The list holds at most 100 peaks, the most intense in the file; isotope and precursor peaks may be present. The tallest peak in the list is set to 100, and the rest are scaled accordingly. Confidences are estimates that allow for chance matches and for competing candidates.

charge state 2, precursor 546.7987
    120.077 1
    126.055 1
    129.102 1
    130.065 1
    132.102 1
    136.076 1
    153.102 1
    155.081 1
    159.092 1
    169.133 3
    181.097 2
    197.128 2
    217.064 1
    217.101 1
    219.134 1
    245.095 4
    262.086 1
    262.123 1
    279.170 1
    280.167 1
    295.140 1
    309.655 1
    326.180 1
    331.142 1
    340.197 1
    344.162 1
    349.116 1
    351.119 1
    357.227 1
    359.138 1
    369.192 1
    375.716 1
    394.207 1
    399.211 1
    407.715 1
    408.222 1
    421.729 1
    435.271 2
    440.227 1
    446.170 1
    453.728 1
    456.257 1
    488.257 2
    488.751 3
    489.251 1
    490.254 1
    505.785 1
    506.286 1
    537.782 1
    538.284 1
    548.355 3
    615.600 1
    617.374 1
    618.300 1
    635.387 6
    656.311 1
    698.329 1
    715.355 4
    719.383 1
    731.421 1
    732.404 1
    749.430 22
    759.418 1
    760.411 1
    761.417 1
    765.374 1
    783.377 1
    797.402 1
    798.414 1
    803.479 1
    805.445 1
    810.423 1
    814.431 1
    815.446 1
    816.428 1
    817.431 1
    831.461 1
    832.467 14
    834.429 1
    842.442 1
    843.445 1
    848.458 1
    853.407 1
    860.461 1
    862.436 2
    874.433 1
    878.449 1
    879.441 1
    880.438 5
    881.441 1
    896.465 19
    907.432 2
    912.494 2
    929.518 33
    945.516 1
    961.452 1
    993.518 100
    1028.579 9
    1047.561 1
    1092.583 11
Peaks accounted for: 132.10 y1 | 169.13 a2 | 197.13 b2 | 217.10 internal PM(ox)-28 | 245.10 internal PM(ox) | 262.09 internal M(ox)N | 279.17 y2 | 280.17 b3-64 | 344.16 b3 | 349.12 internal M(ox)NS | 359.14 internal PM(ox)N | 394.21 b4-64 | 407.72 b7^2 | 435.27 y3 | 440.23 y7-17^2 | 446.17 internal PM(ox)NS | 488.26 y8-18^2 | 488.75 y8-17^2 | 489.25 y8-17^2 13C | 538.28 parent-17^2 | 617.37 y5-18 | 635.39 y5 | 715.36 internal PM(ox)NSLR | 731.42 y6-18 | 732.40 y6-17 | 749.43 y6 | 797.40 b7-17 | 832.47 y7-64 | 878.45 y7-18 | 879.44 y7-17 | 896.47 y7 | 929.52 y8-64 | 993.52 y8 | 1092.58 parent
Matches:
1. VPM(ox)NSLRFL: near certain, 99%
Modifications: oxidation on M3
Elemental formula: C49H81N13O13S
Explained intensity: 83%
Bond coverage: 7 of 8
Neutral mass: 1091.583 Da

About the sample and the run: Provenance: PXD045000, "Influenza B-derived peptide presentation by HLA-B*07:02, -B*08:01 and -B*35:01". Sample source (organism): Homo sapiens. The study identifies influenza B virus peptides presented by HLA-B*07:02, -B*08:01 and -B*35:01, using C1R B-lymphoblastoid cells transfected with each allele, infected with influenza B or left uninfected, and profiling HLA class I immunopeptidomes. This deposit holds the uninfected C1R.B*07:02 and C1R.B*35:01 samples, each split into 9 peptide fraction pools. Experimental condition: strain: C1R.B*07:02; material: B-lymphoblastoid cells; genotype: transfected with HLA-B*07:02; treatment: uninfected; extract: HLA class I peptides immunopurified with W6/32 antibody; fraction: pool 8. The analysis was done without digesting the sample with a protease. Instrument of acquisition: Q Exactive.